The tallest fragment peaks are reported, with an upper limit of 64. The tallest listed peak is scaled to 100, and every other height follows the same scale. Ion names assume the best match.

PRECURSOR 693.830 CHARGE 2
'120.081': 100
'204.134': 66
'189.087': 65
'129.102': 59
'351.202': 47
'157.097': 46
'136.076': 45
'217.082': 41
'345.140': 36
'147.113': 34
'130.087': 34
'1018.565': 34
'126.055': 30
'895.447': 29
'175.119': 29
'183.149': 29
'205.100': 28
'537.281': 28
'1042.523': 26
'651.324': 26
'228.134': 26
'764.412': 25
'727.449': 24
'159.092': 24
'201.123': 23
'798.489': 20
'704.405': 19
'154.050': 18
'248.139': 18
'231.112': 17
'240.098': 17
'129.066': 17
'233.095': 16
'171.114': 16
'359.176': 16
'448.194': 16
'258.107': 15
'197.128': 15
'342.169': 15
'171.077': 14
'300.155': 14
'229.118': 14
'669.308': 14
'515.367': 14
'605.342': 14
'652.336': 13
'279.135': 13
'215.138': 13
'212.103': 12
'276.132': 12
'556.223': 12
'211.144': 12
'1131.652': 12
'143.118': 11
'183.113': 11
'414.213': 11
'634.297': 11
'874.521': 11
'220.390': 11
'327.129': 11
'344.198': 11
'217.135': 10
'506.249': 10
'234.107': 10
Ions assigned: 147.113 y1; 204.134 y2; 351.202 y3; 537.281 y4; 651.324 y5; 764.412 y6; 895.447 y7; 1042.523 y8; 217.082 b2; 345.140 b3; 129.102 y1-18; 130.087 y1-17; 634.297 y5-17; 327.129 b3-18; 189.087 a2; 228.134 int(LN); 240.098 int(EQ-18); 248.139 int(QF-28); 258.107 int(EQ); 276.132 int(QF); 359.176 int(MLN); 414.213 int(LNW); 448.194 int(NWF); 120.081 immonium F; 159.092 immonium W
Candidate sequences: {"SEQFMLNWFGK": "99%"}
Mods: none
Formula: C65H91N15O17S
Monoisotopic mass: 1385.6438 Da
Explained intensity: 53%
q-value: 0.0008
Neutral mass: 1385.645 Da
Stretches of unproven order: S1-E2

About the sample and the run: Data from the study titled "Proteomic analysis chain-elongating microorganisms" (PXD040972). Sample conditions: organism: Clostridium kluyveri-dominated enrichment culture; material: cell pellet; medium: mineral medium. Proteolysis was carried out with trypsin. The measurements used Q Exactive as the mass spectrometer and HCD for fragmentation.